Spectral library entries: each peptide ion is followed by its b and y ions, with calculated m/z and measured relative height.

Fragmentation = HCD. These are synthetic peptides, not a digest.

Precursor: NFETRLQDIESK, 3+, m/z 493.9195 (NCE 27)
147.113 34 y(1)
234.145 171 y(2)
238.639 3 y(4) 2+
262.119 79 b(2)
296.153 3 y(5) 2+
363.187 39 y(3)
391.161 24 b(3)
416.724 6 y(7) 2+
476.271 91 y(4)
494.775 70 y(8) 2+
502.743 3 b(8) 2+
545.299 632 y(9) 2+
591.298 114 y(5)
609.820 999 y(10) 2+
667.323 4 b(11) 2+
683.354 236 y(11) 2+
719.357 24 y(6)
761.394 4 b(6)
832.441 18 y(7)
1004.480 7 b(8)

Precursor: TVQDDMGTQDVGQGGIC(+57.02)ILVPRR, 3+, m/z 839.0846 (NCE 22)
201.123 333 b(2)
264.174 76 y(4) 2+
320.716 60 y(5) 2+
329.182 124 b(3)
428.273 47 y(3)
444.209 47 b(4)
457.274 51 y(7) 2+
559.236 82 b(5)
570.837 49 y(10) 2+
663.377 109 y(12) 2+
712.911 100 y(13) 2+
770.425 98 y(14) 2+
834.454 166 y(15) 2+
884.978 66 y(16) 2+
913.489 510 y(17) 2+
979.009 191 y(18) 2+
1036.522 257 y(19) 2+
1094.036 565 y(20) 2+
1158.065 999 y(21) 2+

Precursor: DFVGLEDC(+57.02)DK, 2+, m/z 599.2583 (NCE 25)
147.113 16 y(1)
262.140 13 y(2)
263.103 714 b(2)
362.171 121 b(3)
390.166 16 y(6) 2+
418.676 3 y(7) 2+
419.193 78 b(4)
422.170 40 y(3)
468.211 242 y(8) 2+
532.277 32 b(5)
537.197 89 y(4)
541.745 8 y(9) 2+
661.319 7 b(6)
666.240 222 y(5)
779.324 120 y(6)
836.345 999 y(7)
935.414 333 y(8)
1051.404 2 b(9)

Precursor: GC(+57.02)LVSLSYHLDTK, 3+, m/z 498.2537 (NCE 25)
147.113 46 y(1)
218.059 773 b(2)
248.160 488 y(2)
331.143 259 b(3)
363.187 35 y(3)
388.701 26 y(6) 2+
430.212 38 b(4)
432.217 84 y(7) 2+
476.271 61 y(4)
488.759 165 y(8) 2+
532.275 757 y(9) 2+
581.809 999 y(10) 2+
613.330 80 y(5)
623.300 13 b(11) 2+
638.351 857 y(11) 2+
776.394 106 y(6)
863.426 258 y(7)
976.510 114 y(8)
1063.542 392 y(9)
1162.610 14 y(10)

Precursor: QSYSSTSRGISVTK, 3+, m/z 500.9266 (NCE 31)
147.113 173 y(1)
216.098 39 b(2)
248.160 197 y(2)
347.229 11 y(3)
380.737 12 y(7) 2+
424.253 58 y(8) 2+
434.261 47 y(4)
474.777 161 y(9) 2+
518.293 490 y(10) 2+
561.809 999 y(11) 2+
643.341 385 y(12) 2+
677.833 54 b(13) 2+
686.857 177 y(13) 2+
1122.611 17 y(11)

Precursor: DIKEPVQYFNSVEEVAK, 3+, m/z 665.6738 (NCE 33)
147.113 230 y(1)
159.113 111 y(3) 2+
218.150 238 y(2)
229.118 277 b(2)
292.158 70 b(5) 2+
317.218 251 y(3)
341.692 60 b(6) 2+
357.213 90 b(3)
405.721 233 b(7) 2+
446.261 203 y(4)
486.256 397 b(4)
487.253 179 b(8) 2+
511.761 32 y(9) 2+
575.304 465 y(5)
583.309 308 b(5)
661.325 34 b(11) 2+
674.372 338 y(6)
682.377 548 b(6)
755.383 52 y(13) 2+
761.404 638 y(7)
810.436 566 b(7)
875.447 999 y(8)
883.952 83 y(15) 2+
889.436 88 b(15) 2+
973.499 246 b(8)
1022.515 439 y(9)
1120.567 39 b(9)
1185.579 295 y(10)
1313.637 59 y(11)

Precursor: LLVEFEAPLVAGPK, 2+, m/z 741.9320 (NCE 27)
147.113 48 y(1)
227.175 999 b(2)
301.187 89 y(3)
326.244 228 b(3)
372.224 122 y(4)
455.286 126 b(4)
471.293 51 y(5)
514.792 106 y(10) 2+
628.848 53 y(12) 2+
681.429 437 y(7)
731.397 59 b(6)
752.466 412 y(8)
881.509 529 y(9)
1028.578 557 y(10)
1157.620 441 y(11)
1256.688 209 y(12)

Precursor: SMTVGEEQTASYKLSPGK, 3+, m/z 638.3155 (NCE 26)
147.113 13 y(1)
219.080 177 b(2)
301.187 106 y(3)
320.127 140 b(3)
388.219 44 y(4)
419.196 22 b(4)
501.303 10 y(5)
526.293 9 y(10) 2+
590.322 27 y(11) 2+
629.398 8 y(6)
654.843 70 y(12) 2+
719.365 61 y(13) 2+
747.875 999 y(14) 2+
792.461 10 y(7)
797.410 384 y(15) 2+
847.933 694 y(16) 2+
879.493 45 y(8)
950.531 43 y(9)
1051.578 52 y(10)
1179.637 10 y(11)

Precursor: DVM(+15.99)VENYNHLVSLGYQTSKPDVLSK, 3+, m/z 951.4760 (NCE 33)
147.113 151 y(1)
215.103 445 b(2)
234.145 461 y(2)
347.229 176 y(3)
362.138 999 b(3)
446.297 254 y(4)
461.206 155 b(4)
487.779 53 y(9) 2+
551.809 40 y(10) 2+
559.732 31 b(9) 2+
590.249 68 b(5)
616.274 28 b(10) 2+
633.340 51 y(11) 2+
658.377 826 y(6)
661.851 128 y(12) 2+
718.393 51 y(13) 2+
761.909 83 y(14) 2+
786.472 133 y(7)
794.377 23 b(14) 2+
811.443 44 y(15) 2+
867.355 35 b(7)
867.985 34 y(16) 2+
873.504 227 y(8)
936.515 86 y(17) 2+
974.552 307 y(9)
993.536 62 y(18) 2+
1075.068 48 y(19) 2+
1102.610 120 y(10)
1118.457 58 b(9)
1132.089 102 y(20) 2+
1196.611 94 y(21) 2+
1231.541 77 b(10)
1246.145 92 y(22) 2+
1265.674 64 y(11)
1322.695 235 y(12)
1330.610 117 b(11)
1417.642 36 b(12)
1435.779 65 y(13)
1522.811 156 y(14)
1587.747 44 b(14)
1621.880 87 y(15)
1734.964 32 y(16)

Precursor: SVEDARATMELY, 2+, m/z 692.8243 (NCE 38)
182.081 638 y(1)
187.108 205 b(2)
295.165 121 y(2)
658.315 129 b(6)
830.400 217 b(8)
954.471 277 y(8)
961.441 197 b(9)
1069.498 137 y(9)
1090.483 999 b(10)
1198.541 226 y(10)
1203.567 92 b(11)

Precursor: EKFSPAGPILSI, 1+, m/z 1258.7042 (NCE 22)
542.355 100 y(5)
589.298 21 b(5)
599.376 109 y(6)
660.335 249 b(6)
717.357 274 b(7)
767.466 999 y(8)
814.409 21 b(8)
854.498 365 y(9)
927.493 419 b(9)
1001.567 165 y(10)
1040.578 793 b(10)
1127.609 473 b(11)
1129.662 62 y(11)

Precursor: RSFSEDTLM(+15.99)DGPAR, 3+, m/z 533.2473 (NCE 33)
175.119 115 y(1)
246.156 11 y(2)
331.650 144 y(6) 2+
343.209 155 y(3)
361.659 12 b(6) 2+
388.192 69 y(7) 2+
391.209 110 b(3)
400.230 999 y(4)
412.183 110 b(7) 2+
478.241 110 b(4)
515.257 808 y(5)
607.283 274 b(5)
662.293 860 y(6)
722.310 817 b(6)
775.377 96 y(7)
823.358 819 b(7)
876.424 15 y(8)
936.442 283 b(8)

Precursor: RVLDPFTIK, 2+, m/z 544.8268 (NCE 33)
147.113 257 y(1)
242.648 1 b(4) 2+
256.177 8 b(2)
260.197 146 y(2)
291.174 32 b(5) 2+
361.245 96 y(3)
364.708 12 b(6) 2+
369.261 27 b(3)
415.232 57 b(7) 2+
471.774 1 b(8) 2+
484.288 999 b(4)
508.313 16 y(4)
581.341 129 b(5)
605.366 288 y(5)
720.393 3 y(6)
728.409 132 b(6)
829.457 159 b(7)
833.477 5 y(7)
932.545 4 y(8)
942.541 49 b(8)

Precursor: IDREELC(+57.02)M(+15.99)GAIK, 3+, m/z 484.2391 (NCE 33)
147.113 308 y(1)
193.113 7 b(3) 2+
229.118 36 b(2)
257.635 13 b(4) 2+
260.197 179 y(2)
268.149 10 y(5) 2+
322.156 90 b(5) 2+
331.234 47 y(3)
348.164 79 y(6) 2+
378.698 33 b(6) 2+
385.219 44 b(3)
388.255 305 y(4)
404.706 16 y(7) 2+
458.713 16 b(7) 2+
514.262 70 b(4)
532.231 16 b(8) 2+
533.749 7 y(9) 2+
535.291 285 y(5)
560.742 18 b(9) 2+
596.260 8 b(10) 2+
611.800 131 y(10) 2+
643.305 999 b(5)
669.313 617 y(11) 2+
695.321 350 y(6)
756.389 347 b(6)
808.406 62 y(7)
916.419 51 b(7)
1120.476 9 b(9)
1191.513 56 b(10)